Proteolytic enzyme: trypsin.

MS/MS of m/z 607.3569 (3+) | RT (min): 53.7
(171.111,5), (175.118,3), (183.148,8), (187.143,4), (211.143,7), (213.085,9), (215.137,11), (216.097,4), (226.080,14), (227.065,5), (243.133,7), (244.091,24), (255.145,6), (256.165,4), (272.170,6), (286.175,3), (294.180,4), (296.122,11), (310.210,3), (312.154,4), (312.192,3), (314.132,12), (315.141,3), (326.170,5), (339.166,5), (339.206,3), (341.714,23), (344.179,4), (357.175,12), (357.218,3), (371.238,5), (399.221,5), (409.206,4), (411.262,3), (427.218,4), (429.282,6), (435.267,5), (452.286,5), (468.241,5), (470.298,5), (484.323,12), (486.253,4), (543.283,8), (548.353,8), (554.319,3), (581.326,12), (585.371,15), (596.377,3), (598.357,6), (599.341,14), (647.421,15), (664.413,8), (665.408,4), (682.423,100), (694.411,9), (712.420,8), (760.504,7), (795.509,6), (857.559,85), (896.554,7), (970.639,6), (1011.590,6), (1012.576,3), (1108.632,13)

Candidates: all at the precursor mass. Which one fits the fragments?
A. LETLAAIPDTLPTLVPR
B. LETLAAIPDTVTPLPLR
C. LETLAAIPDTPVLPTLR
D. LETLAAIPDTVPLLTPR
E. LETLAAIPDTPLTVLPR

A, which is LETLAAIPDTLPTLVPR. b and y ions that find a matching peak: 15 for A, 9 for B, 9 for C, 10 for D and 12 for E.

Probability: 0.99
Fragment assignments:
175.118 → y1
272.170 → y2
371.238 → y3
484.323 → y4
585.371 → y5
682.423 → y6
341.714 → y6²⁺
795.509 → y7
896.554 → y8
1011.590 → y9
1108.632 → y10
243.133 → b2
344.179 → b3
599.341 → b6
712.420 → b7
255.145 → y2-NH3
664.413 → y6-H2O
326.170 → b3-H2O
581.326 → b6-H2O
694.411 → b7-H2O
215.137 → a2
183.148 → internal IP-CO
211.143 → internal IP
213.085 → internal PD
256.165 → internal LAA
286.175 → internal TLA
294.180 → internal TLP-H2O
296.122 → internal PDT-H2O
310.210 → internal LVP
312.192 → internal TLP
314.132 → internal PDT
411.262 → internal PTLV
427.218 → internal IPDT
Probably mixed in: QDIPIVIIFR, charge 2, m/z 607.37; its peaks: b2 244.091, b3 357.175, y3 435.267, y4 548.353, y5 647.421, y6 760.504, y7 857.559, y8 970.639